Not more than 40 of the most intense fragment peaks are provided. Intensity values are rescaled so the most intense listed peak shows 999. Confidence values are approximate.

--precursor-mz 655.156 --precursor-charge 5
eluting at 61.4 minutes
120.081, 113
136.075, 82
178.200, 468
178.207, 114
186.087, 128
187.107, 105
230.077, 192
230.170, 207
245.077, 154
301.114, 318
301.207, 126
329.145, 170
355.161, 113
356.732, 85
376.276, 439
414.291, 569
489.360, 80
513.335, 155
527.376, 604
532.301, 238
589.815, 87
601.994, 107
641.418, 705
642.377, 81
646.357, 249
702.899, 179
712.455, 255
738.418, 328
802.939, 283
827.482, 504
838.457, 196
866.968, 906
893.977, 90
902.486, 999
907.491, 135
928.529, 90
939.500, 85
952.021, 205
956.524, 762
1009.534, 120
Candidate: (tmt)-ALINADELANDVAGAEALLDRHQEHK(tmt)
Confidence: almost certain, 99%
Molecular formula: C135[13C]8H233N39[15N]2O46
Theoretical neutral mass: 3270.7362 Da
Matched intensity: 89%
Source protein: Spectrin alpha chain, non-erythrocytic 1 (Sptan1, P16546)
Organism: Mus musculus
Observed mass: 3270.744 Da
Order not shown by the fragments: L8-N10, H22-Q23
Fragment annotation: [(186.087, "internal NA"), (230.077, "internal ND"), (230.170, "cleaved tag"), (245.077, "internal DE"), (301.114, "internal NAD"), (301.207, "b1+"), (329.145, "internal NDV"), (376.276, "y1+"), (414.291, "b2+"), (513.335, "y2+"), (527.376, "b3+"), (532.301, "y6++"), (589.815, "y7++"), (601.994, "y14+++"), (641.418, "b4+"), (642.377, "y3+"), (646.357, "y8++"), (702.899, "y9++"), (712.455, "b5+"), (738.418, "y10++"), (802.939, "y11++"), (827.482, "b6+"), (838.457, "y12++"), (866.968, "y13++"), (893.977, "y14-NH3++"), (902.486, "y14++"), (907.491, "y5+"), (928.529, "a7+"), (939.500, "b7-NH3+"), (952.021, "y15++"), (956.524, "b7+"), (1009.534, "y16++")]

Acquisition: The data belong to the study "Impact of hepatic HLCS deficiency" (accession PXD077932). This sample is of Mus musculus origin. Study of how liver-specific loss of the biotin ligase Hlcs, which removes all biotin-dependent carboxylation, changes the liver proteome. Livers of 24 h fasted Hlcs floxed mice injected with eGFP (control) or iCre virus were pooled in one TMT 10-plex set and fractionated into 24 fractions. Recorded for this sample: run type: fraction series; material: liver; genotype: Hlcs floxed; time: 24 h fasted; tmt mix: eGFP-injected control and iCre-injected Hlcs liver knockout; fraction: 1. Proteins were digested with trypsin. Acquisition: HCD on Orbitrap Fusion Lumos.